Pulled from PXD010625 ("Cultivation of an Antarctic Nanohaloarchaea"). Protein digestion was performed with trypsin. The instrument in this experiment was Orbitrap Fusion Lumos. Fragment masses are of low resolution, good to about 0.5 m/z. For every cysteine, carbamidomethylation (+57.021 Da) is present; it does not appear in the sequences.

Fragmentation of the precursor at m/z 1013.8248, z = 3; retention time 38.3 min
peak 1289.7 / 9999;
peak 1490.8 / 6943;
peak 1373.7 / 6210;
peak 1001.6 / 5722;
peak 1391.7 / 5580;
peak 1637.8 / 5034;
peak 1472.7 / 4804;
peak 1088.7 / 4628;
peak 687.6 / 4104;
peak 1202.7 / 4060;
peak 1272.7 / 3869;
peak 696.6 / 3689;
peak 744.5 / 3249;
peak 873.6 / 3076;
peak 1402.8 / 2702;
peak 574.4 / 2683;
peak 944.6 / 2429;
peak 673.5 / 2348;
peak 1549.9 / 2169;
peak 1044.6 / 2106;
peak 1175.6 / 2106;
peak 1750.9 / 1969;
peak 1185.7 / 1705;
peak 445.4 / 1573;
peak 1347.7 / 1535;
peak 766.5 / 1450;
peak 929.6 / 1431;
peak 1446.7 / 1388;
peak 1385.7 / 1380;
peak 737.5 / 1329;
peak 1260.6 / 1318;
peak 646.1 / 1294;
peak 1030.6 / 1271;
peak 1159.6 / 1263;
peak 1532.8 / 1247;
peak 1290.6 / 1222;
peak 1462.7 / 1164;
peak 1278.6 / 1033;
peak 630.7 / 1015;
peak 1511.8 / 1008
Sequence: LTEITAHYDMDTVFLSNSGAEAVENAIK
How sure: very high
Modified residues: none
Formula: C132H207N33O47S
Theoretical neutral mass: 3038.4543 Da
Share of listed intensity explained: 85%
Bond coverage: 18 of 27
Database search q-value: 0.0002
Measured neutral mass: 3038.453 Da
Ions assigned:
| m/z | ion |
|---|---|
| 445.4 | y4 |
| 574.4 | y5 |
| 646.1 | b11++ |
| 673.5 | y6 |
| 696.6 | b12++ |
| 744.5 | y7 |
| 766.5 | b7 |
| 873.6 | y8 |
| 929.6 | b8 |
| 944.6 | y9 |
| 1001.6 | y10 |
| 1044.6 | b9 |
| 1088.7 | y11 |
| 1175.6 | b10 |
| 1185.7 | y12-NH3 |
| 1202.7 | y12 |
| 1272.7 | b11-H2O or y13-NH3 |
| 1289.7 | y13 |
| 1373.7 | b12-H2O |
| 1385.7 | y14-NH3 |
| 1391.7 | b12 |
| 1402.8 | y14 |
| 1462.7 | a13 |
| 1472.7 | b13-H2O |
| 1490.8 | b13 |
| 1532.8 | y15-NH3 |
| 1549.9 | y15 |
| 1637.8 | b14 |
| 1750.9 | b15 |